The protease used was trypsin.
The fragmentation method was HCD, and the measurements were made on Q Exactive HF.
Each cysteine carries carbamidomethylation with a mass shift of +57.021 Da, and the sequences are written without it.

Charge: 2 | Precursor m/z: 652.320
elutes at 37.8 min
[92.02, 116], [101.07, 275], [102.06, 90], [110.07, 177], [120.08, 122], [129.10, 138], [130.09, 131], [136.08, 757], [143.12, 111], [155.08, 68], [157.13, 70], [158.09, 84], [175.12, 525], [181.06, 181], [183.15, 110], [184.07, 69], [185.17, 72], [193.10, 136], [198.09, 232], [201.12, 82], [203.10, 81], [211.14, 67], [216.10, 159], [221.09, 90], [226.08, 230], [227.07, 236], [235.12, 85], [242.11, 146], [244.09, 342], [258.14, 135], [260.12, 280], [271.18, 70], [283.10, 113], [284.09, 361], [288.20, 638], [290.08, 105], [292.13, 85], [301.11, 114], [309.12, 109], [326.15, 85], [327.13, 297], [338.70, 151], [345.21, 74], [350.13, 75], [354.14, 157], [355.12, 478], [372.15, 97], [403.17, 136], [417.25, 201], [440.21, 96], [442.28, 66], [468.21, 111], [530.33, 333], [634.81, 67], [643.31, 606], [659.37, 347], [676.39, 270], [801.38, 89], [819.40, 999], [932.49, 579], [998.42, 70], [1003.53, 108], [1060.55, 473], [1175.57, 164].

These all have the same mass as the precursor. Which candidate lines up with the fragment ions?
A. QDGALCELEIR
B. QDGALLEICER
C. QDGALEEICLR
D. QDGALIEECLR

The answer is A, QDGALCELEIR. Series b and y, matched ions: 13 for A, 9 for B, 10 for C and 10 for D.

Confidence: confident
Peak labels: 819.40 y6 | 288.20 y2 | 643.31 precursor-H2O^2 | 932.49 y7 | 175.12 y1 | 355.12 b4-NH3 | 1060.55 y9 | 284.09 b3-NH3 | 659.37 y5 | 244.09 b2 | 530.33 y4 | 101.07 a1 | 227.07 b2-NH3 | 226.08 b2-H2O | 417.25 y3 | 1175.57 y10 | 216.10 a2 | 354.14 b4-H2O | 403.17 internal-LCE | 301.11 b3 | 283.10 b3-H2O | 468.21 b5-NH3 | 1003.53 y8 | 290.08 internal-CE | 372.15 b4 | 102.06 Imm-E | 158.09 y1-NH3 | 998.42 b9-H2O | 271.18 y2-NH3